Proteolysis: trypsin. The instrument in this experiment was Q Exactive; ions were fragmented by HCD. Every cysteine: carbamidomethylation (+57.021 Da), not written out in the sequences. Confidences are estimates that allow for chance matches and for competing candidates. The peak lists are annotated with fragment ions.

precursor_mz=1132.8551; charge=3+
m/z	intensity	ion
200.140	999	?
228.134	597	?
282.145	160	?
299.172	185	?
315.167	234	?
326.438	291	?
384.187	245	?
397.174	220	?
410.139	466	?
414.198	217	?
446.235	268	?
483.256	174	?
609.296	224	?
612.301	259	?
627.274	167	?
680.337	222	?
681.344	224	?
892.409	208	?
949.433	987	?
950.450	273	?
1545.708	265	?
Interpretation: unassigned
Measured neutral mass: 3395.543 Da